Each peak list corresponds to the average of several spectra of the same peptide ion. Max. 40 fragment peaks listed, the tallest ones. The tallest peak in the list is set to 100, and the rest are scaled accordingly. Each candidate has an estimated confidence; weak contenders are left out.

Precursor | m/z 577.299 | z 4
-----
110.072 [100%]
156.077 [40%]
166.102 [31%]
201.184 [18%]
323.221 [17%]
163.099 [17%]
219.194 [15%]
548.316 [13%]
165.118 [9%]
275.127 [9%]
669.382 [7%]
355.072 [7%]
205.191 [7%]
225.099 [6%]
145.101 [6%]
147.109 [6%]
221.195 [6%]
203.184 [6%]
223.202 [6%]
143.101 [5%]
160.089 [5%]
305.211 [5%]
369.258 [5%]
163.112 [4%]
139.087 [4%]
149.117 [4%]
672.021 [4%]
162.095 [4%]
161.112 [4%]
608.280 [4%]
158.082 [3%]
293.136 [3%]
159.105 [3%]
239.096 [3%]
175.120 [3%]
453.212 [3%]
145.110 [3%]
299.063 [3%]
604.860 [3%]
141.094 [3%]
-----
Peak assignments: 156.077 = y(1) +H | 293.136 = y(2) +H | 608.280 = y(5) +TVD | 369.258 = b(1) 2+ +[+304.2054]-K[+304.2054] | 548.316 = b(4) 2+ +NED | 604.860 = b(5) 2+ +I | 669.382 = b(6) 2+ +E | 672.021 = b(12) 3+ | 275.127 = y(2)-H2O | 225.099 = int. HS | 453.212 = int. HTVD | 110.072 = H immonium | 305.211 = whole tag
Plausible peptides: {"[+304.2054]-K[+304.2054]NEDIEHSHTVDHH": 0.99}
PTMs: an iTRAQ 8-plex tag on the N-terminus and an iTRAQ 8-plex tag on K1 | Chemical formula: C84[13C]14H152N30[15N]2O32 | Explained intensity: 50% | Source protein: Multidrug efflux pump subunit AcrB (acrB, P31224) | Residues: 1036-1049 | Residues the ladder does not order: N2-D4, H7-H9, T10-D12

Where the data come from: Species: Escherichia coli. Fragmentation technique: HCD.